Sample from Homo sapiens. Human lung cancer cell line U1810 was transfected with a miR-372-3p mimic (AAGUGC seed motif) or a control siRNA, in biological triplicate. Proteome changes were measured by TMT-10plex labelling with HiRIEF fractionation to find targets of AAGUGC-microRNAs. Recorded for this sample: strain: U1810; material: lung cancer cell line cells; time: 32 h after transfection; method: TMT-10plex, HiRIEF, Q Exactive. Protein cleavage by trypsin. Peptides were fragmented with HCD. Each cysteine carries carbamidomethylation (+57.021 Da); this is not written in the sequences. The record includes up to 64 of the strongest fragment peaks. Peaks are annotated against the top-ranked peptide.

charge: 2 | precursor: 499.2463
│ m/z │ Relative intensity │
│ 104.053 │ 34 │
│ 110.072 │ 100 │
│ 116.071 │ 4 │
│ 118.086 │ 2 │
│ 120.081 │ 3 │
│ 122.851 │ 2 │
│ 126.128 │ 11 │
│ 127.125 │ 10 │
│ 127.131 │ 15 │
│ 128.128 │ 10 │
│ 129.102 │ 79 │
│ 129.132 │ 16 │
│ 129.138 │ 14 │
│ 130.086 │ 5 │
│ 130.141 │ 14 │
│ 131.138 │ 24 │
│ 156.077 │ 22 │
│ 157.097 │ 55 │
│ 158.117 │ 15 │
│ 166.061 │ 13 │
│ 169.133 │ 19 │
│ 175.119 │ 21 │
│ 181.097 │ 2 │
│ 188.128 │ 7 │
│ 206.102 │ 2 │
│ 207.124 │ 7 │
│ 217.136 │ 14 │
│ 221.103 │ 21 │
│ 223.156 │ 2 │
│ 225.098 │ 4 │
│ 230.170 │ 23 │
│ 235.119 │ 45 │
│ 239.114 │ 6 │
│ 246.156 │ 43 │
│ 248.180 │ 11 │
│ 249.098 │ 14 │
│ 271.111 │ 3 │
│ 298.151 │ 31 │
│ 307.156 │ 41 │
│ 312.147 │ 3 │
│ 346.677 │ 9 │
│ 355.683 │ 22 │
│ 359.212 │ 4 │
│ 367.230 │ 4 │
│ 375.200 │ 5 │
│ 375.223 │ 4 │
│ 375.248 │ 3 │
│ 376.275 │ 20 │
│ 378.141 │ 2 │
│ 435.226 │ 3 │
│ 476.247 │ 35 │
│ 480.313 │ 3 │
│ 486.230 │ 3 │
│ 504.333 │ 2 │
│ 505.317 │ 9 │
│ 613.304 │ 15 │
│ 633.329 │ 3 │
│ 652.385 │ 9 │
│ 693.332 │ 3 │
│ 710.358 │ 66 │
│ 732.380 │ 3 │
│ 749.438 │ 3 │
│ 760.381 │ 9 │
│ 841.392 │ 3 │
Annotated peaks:
- 175.119: y1
- 246.156: y2
- 375.200: y3
- 476.247: y4
- 613.304: y5
- 307.156: y5++
- 710.358: y6
- 355.683: y6++
- 841.392: y7
- 157.097: b1
- 298.151: y5-H2O++
- 693.332: y6-NH3
- 346.677: y6-H2O++
- 129.102: a1
- 207.124: int(PH-CO)
- 221.103: int(HT-H2O)
- 235.119: int(PH)
- 239.114: int(HT)
- 104.053: immonium M
- 110.072: immonium H
Assignment: (+43.01)-IMPHTEAR, 99%
PTMs: carbamylation on the N-terminus | Formula: C41H68N14O13S | Monoisotopic mass: 996.4811 Da | Precursor mass error: -3.1 ppm | Protein: Medium-chain acyl-CoA ligase ACSF2, mitochondrial (ACSF2, Q96CM8) | Observed mass: 996.478 Da